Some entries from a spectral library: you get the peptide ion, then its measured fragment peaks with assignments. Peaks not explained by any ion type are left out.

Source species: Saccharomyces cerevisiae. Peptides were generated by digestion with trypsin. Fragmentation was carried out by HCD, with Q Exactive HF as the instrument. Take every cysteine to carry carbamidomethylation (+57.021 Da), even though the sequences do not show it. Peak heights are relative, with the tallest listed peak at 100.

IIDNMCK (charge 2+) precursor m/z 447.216
104.0531 7 imm(M)
129.1024 41 y1-H2O+
130.0865 22 y1-NH3+
133.0431 15 imm(C(cam))
147.1129 28 y1+
199.1806 100 a2+
227.1756 11 b2+
230.0774 34 int DN
289.1320 10 y2-H2O+
292.0777 8 int MC
307.1434 67 y2+
343.1607 12 int IDN
361.1172 18 int DNM
438.1829 21 y3+
552.2263 26 y4+
650.2217 9 y5-NH3+
667.2528 84 y5+
780.3377 44 y6+
P(correct): 0.99

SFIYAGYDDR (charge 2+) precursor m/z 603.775
120.0811 100 imm(F)
136.0759 81 imm(Y)
175.1192 61 y1+
207.1130 76 a2+
235.1075 63 b2+
290.1458 31 y2+
625.2576 28 y5+
696.2949 38 y6+
859.3577 50 y7+
972.4445 19 y8+
P(correct): 0.99